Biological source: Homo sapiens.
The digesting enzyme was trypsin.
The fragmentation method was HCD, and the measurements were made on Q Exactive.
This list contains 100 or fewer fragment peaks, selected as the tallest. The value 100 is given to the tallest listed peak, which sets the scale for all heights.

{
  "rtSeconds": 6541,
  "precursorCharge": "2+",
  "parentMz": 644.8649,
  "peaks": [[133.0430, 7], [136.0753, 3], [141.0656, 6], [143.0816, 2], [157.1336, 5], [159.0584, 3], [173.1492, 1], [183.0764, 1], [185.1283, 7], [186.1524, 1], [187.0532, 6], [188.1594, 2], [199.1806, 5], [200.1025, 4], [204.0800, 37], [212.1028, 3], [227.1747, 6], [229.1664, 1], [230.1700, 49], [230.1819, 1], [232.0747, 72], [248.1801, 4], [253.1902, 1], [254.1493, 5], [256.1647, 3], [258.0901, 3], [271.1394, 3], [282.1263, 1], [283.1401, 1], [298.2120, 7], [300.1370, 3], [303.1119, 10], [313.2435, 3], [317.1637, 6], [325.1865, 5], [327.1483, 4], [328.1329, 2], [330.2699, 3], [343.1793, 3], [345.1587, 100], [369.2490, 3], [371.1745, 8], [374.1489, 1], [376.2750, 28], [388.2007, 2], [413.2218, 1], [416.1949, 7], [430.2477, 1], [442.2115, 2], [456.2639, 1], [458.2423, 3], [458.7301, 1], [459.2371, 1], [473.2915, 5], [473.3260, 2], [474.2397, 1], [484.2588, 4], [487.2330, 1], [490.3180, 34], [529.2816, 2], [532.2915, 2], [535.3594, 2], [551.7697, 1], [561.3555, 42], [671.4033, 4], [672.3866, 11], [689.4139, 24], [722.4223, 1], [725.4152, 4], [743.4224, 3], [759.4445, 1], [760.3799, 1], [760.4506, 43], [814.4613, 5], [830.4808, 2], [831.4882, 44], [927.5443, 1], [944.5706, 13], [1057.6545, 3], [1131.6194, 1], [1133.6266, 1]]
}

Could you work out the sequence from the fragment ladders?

Precursor m/z 644.8649 at 2+ works out to 1287.715 Da neutral mass.

Reading the y ions from the C-terminus, with water plus a proton (19.018) as the start:
y1 376.2750: +357.2572 = K(+229.16)
y2 490.3180: +114.0430 = N
y3 561.3555: +71.0375 = A
y4 689.4139: +128.0584 = Q
y5 760.4506: +71.0367 = A
y6 831.4882: +71.0376 = A
y7 944.5706: +113.0824 = L/I
y8 1057.6545: +113.0839 = L/I
The gap from the last y ion to the whole peptide (MH+) is 231.07, which corresponds to a gap that may be A + C(+57.02) (this step gives no order)

b series | from N-terminus | start H+ (1.007):
b2 232.0747: +231.0674 = a gap that may be A + C(+57.02) (this step gives no order)
b3 345.1587: +113.0840 = L/I
b4 458.2423: +113.0836 = L/I
b5 529.2816: +71.0393 = A

So far the sequence reads <gap 231.0674>LLAAQANK(tmt), with masses in place of the unread parts. L = Leu or Ile.

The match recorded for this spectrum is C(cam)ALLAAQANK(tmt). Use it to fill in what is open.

C(cam)A accounts for the 231.0674 gap (calc. 231.068).
The whole peptide comes to 1287.717 Da, against 1287.715 measured.

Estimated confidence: 0.99
Peak assignments: a1 (133.04), internal-AA (143.08), internal-AL-CO (157.13), internal-AL (185.13), internal-LL-CO (199.18), internal-AQ (200.10), a2 (204.08), internal-LL (227.17), intact tag (230.17), b2 (232.07), internal-LAA (256.16), internal-AAQ (271.14), internal-ALL (298.21), a3 (317.16), b3-H2O (327.15), b3 (345.16), internal-ALLA (369.25), y1 (376.28), a4 (430.25), b4 (458.24), y2-NH3 (473.29), y2 (490.32), b5 (529.28), y3 (561.36), y4-H2O (671.40), y4-NH3 (672.39), y4 (689.41), y5-NH3 (743.42), y5 (760.45), y6-NH3 (814.46), y6 (831.49), y7-NH3 (927.54), y7 (944.57), y8 (1057.65)